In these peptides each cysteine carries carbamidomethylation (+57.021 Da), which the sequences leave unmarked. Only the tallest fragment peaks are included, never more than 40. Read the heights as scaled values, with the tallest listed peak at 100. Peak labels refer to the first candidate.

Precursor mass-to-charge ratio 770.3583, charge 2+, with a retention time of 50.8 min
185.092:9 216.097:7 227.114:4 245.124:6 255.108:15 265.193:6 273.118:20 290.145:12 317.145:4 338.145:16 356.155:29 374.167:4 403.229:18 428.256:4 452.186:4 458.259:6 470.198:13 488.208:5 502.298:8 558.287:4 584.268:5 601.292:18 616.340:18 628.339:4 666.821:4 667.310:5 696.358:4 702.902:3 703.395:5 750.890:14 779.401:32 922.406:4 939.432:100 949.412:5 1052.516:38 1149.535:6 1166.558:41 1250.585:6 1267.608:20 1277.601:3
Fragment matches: 290.145 y2 +DR | 403.229 y3 +L | 502.298 y4 +V | 616.340 y5 +N | 779.401 y6 +Y | 939.432 y7 +C | 1052.516 y8 +I | 1166.558 y9 +N | 1267.608 y10 +T | 273.118 b3 +[+43.0058]-GAT | 374.167 b4 +T | 488.208 b5 +N | 601.292 b6 +I | 1250.585 b11 | 922.406 y7-NH3 | 1149.535 y9-NH3 | 255.108 b3-H2O | 356.155 b4-H2O | 470.198 b5-H2O | 584.268 b6-NH3 | 245.124 a3 | 216.097 int. TN | 317.145 int. TTN
Top candidate: [+43.0058]-GATTNICYNVLDR, probability 0.99
Precursor mass error: -8.2 ppm
Intensity explained: 81%
Bonds covered: 9 of 12
From protein: Acetyl-coenzyme A synthetase, cytoplasmic (ACSS2, Q9NR19)
Residues: 98-110
Organism: Homo sapiens
Order not fixed by the main ion series: G1-T3, D12-R13

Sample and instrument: The origin of the sample is Homo sapiens. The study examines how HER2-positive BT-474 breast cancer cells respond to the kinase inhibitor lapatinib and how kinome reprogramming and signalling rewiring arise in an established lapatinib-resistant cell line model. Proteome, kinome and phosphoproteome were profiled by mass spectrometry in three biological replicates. Conditions of this sample: strain: BT-474; material: cultured breast cancer cells; extract: full proteome, hydrophilic strong anion exchange fractionation; fraction: 7. Digest: trypsin. Fragmentation: HCD.